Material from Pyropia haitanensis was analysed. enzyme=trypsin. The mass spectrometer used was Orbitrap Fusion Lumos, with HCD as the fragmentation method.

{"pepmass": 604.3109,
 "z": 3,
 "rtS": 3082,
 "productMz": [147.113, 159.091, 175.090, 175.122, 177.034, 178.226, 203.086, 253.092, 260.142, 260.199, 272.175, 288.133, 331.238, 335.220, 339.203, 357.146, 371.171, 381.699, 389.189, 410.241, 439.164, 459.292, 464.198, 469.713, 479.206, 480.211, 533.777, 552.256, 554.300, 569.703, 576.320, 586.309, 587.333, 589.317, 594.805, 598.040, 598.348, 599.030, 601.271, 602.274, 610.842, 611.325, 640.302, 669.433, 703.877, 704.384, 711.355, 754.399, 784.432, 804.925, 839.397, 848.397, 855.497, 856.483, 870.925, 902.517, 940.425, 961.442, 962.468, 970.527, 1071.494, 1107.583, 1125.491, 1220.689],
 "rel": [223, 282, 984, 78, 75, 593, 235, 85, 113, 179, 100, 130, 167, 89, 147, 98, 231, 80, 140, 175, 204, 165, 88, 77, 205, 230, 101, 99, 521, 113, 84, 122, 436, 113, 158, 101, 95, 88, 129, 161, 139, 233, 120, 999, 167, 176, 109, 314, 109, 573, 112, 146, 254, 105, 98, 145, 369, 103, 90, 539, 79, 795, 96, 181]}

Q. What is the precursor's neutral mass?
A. Neutral mass: 1809.911 Da; formula: (m/z − 1.00728) × 3.

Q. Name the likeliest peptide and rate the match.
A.
* AMTTWLHDADPLQALK (prob. 99%)

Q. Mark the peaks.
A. y6 669.43; a2 175.09; y10 1107.58; y14(2+) 804.93; y9 970.53; y10(2+) 554.30; y13(2+) 754.40; immonium W 159.09; y8 855.50; b2 203.09; y1 147.11; y2 260.20; y12(2+)+i 704.38; int PLQA 410.24; y12(2+) 703.88; y3 331.24; y4 459.29; int PLQ 339.20; y11(2+) 610.84; int TW 288.13; int TW-28 260.14; int WLHD 552.26; y6(2+) 335.22; int HD 253.09; b8-18(2+) 469.71